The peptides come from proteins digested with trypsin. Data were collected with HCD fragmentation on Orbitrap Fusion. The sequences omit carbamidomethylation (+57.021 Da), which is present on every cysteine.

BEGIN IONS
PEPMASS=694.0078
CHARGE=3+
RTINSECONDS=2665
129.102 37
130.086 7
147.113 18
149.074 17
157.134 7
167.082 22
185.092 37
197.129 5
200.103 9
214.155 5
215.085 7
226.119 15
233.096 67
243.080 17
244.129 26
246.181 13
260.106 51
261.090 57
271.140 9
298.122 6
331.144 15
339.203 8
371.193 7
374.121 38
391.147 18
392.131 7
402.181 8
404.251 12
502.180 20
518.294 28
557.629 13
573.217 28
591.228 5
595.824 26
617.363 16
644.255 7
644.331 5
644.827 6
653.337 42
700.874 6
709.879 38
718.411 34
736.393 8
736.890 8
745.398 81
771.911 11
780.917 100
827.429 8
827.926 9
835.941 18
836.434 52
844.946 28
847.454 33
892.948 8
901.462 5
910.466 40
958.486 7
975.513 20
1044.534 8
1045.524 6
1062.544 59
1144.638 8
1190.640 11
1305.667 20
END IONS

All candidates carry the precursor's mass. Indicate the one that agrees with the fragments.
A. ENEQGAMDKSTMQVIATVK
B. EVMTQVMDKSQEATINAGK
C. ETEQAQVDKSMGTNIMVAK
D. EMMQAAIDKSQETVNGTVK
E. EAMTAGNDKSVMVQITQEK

D. b and y ion matches: 2 for A, 1 for B, 1 for C, 21 for D and 1 for E.

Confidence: near certain, 99%
Matched peaks:
  780.917 y15++
  745.398 y14++
  233.096 a2+
  1062.544 y10+
  261.090 b2+
  836.434 y16-NH3++
  260.106 int. MQ
  653.337 y12++
  910.466 y17++
  374.121 b3-H2O+
  709.879 y13++
  129.102 y1-H2O+
  718.411 y7+
  847.454 y8+
  518.294 y5+
  844.946 y16++
  573.217 b5-H2O+
  595.824 y11++
  244.129 int. DK
  975.513 y9+
  502.180 b4-H2O+
  1305.667 y12+
  147.113 y1+
  391.147 int. MMQ
  835.941 y16-H2O++
  243.080 b2-H2O+
  617.363 y6+
  331.144 int. MQA
  246.181 y2+
  404.251 y4+
  771.911 y15-H2O++
  1190.640 y11+
  200.103 int. QA
  271.140 int. QAA
  736.890 y14-NH3++
  1044.534 y10-H2O+
  736.393 y14-H2O++
  402.181 int. MQAA
  644.255 b6-H2O+
  958.486 y9-NH3+
  371.193 int. AAID
  130.086 y1-NH3+
  392.131 b3+
  700.874 y13-H2O++
  1045.524 y10-NH3+
  644.827 y12-NH3++
  901.462 y17-H2O++
  644.331 y12-H2O++
  591.228 b5+